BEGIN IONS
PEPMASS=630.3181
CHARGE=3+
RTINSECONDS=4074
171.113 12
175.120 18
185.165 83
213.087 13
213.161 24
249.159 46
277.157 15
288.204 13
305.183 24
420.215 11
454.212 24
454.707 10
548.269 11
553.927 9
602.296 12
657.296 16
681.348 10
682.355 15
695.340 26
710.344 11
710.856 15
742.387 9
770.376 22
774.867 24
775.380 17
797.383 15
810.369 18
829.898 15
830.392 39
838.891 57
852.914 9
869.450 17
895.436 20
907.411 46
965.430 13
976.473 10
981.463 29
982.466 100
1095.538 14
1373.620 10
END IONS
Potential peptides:
1. VIQEGRGELPDFQDGTK | 0.99
Mods: none | Molecular formula: C81H129N23O29 | Error: -0.1 ppm | Intensity explained: 52% | Backbone bonds with an ion: 11 of 16 | Protein: AH receptor-interacting protein (Aip, O08915) | Residues: 17-33 | Taxon: Mus musculus | Precursor neutral mass: 1887.932 Da | Residues whose order the peaks leave open: G5-E8, G15-K17
Peak labels:
185.165 → a2
838.891 → y15(2+)
907.411 → y8
830.392 → y15-NH3(2+)
695.340 → y6
213.161 → b2
454.212 → y8(2+)
774.867 → y14(2+)
305.183 → y3
895.436 → y16(2+)
810.369 → y7
869.450 → b8
829.898 → y15-H2O(2+)
213.087 → int. PD
420.215 → y4
710.344 → y13(2+)
548.269 → y5

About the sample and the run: The sample under study is from Mus musculus. Protease used: trypsin. Instrument: Orbitrap Exploris 480; fragmentation: HCD.